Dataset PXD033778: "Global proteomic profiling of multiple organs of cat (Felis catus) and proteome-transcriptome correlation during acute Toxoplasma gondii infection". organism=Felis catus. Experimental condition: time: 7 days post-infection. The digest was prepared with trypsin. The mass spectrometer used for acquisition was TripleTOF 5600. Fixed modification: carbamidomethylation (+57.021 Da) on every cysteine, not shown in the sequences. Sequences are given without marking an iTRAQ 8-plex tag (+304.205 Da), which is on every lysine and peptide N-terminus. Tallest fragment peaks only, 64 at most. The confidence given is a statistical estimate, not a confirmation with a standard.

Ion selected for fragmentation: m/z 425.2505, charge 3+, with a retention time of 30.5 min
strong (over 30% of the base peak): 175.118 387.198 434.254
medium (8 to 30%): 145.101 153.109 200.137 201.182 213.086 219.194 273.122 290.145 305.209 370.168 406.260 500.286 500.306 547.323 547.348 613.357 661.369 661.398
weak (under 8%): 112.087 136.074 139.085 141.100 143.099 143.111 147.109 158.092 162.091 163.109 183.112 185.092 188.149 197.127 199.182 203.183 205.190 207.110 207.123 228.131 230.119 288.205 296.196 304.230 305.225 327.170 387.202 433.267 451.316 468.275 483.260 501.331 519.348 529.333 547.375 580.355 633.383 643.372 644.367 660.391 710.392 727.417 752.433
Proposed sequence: EINLLPDR
Assignment confidence: 99%
Molecular formula: C49[13C]7H96N15[15N]O17
Calculated mass: 1272.7345 Da
Explained intensity: 61%
Bond coverage: 7 of 7
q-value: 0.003
Protein's organism: Felis catus
Measured neutral mass: 1272.730 Da
Marked peaks: b1 434.254, y3 387.198, y1 175.118, y3-NH3 370.168, y4 500.286, b2 547.348, y2 290.145, y2-NH3 273.122, a1 406.260, y5 613.357, int PD 213.086, int IN-CO 200.137, int IN 228.131, y1-NH3 158.092, int PD-CO 185.092, y6 727.417, a3 633.383, a2 519.348, b3-NH3 644.367, y4-NH3 483.260, b2-H2O 529.333, b3-H2O 643.372, y6-NH3 710.392, imm. R-NH3 112.087